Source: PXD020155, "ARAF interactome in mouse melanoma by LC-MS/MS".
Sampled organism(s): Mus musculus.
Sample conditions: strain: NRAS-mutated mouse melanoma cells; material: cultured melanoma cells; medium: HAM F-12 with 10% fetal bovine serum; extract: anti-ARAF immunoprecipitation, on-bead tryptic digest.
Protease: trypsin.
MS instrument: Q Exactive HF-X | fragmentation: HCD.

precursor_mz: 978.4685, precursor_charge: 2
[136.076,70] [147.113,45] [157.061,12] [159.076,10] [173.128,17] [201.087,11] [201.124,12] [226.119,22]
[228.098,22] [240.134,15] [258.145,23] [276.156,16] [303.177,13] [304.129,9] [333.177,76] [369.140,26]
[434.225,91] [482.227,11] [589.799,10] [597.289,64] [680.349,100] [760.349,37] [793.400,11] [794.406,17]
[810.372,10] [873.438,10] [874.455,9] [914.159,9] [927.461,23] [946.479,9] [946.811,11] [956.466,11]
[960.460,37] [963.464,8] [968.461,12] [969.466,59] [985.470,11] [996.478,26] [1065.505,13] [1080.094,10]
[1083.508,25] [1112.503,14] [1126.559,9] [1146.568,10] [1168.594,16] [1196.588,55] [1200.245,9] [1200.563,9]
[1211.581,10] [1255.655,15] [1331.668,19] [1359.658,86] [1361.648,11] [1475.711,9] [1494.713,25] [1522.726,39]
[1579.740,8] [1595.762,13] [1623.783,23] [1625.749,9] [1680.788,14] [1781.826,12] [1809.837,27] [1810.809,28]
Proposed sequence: [Gln->pyro-Glu]-QGAEIDGRSVSLYYTGEK (very strong)
Modifications: cyclisation to pyroglutamate on the N-terminus
Chemical formula: C85H130N22O31
Calculated monoisotopic mass: 1954.9272 Da
Mass error: -2.4 ppm
Explained intensity: 75%
Bond coverage: 12 of 17
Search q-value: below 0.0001
Neutral mass: 1954.922 Da
Residues the ladder does not order: Q1-E4, G7-R8, S9-V10
Peak labels:
mz,ion
147.113,y1
276.156,y2
333.177,y3
434.225,y4
597.289,y5
760.349,y6
873.438,y7
960.460,y8
1146.568,y10
680.349,y12^2+
794.406,y14^2+
369.140,b4
482.227,b5
810.372,b8
996.478,b10
1083.508,b11
1196.588,b12
1359.658,b13
1522.726,b14
1623.783,b15
1680.788,b16
1809.837,b17
258.145,y2-H2O
1065.505,b11-H2O
589.799,b12-H2O^2+
1168.594,a12
1331.668,a13
1595.762,a15
1781.826,a17
969.466,p-H2O^2+
159.076,int. TG
173.128,int. SL-CO
201.087,int. AE
201.124,int. SL
136.076,imm Y